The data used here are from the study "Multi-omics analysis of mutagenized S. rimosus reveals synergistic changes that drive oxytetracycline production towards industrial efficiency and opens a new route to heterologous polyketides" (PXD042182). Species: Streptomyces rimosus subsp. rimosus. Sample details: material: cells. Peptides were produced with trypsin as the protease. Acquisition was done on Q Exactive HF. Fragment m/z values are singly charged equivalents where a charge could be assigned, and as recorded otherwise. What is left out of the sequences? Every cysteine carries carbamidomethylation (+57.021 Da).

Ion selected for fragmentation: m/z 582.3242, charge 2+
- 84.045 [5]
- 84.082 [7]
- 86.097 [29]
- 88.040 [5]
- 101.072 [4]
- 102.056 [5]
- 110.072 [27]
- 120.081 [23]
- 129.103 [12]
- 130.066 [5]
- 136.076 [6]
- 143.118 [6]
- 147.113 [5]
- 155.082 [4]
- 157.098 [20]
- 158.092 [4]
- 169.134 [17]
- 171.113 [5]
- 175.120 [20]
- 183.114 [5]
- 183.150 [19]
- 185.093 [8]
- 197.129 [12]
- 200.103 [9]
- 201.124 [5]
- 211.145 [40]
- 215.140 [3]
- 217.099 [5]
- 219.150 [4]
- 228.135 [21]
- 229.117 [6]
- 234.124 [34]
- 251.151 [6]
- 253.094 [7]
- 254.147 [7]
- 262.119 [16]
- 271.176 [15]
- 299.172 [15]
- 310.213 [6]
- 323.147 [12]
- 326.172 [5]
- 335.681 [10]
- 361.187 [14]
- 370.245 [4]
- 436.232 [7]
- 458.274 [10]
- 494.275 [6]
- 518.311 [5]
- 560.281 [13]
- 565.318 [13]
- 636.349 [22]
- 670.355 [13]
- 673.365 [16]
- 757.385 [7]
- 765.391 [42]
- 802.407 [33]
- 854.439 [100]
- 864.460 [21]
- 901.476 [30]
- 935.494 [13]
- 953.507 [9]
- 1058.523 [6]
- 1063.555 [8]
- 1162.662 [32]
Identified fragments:
m/z 175.120: y1 +R
m/z 458.274: y4 +SVP
m/z 670.355: y6 +PD
m/z 335.681: y6 2+
m/z 757.385: y7 +S
m/z 854.439: y8 +P
m/z 953.507: y9 +V
m/z 211.145: b2 +LP
m/z 310.213: b3 +V
m/z 158.092: y1-NH3
m/z 935.494: y9-H2O
m/z 183.150: a2
m/z 86.097: imm. L/I
m/z 88.040: imm. D
Peptide: LPVPSPDSVPR
Match probability: 99%
Mods: none
Formula: C52H86N14O16
Error: -0.7 ppm
Cleavages seen: 6 of 10
Observed mass: 1162.634 Da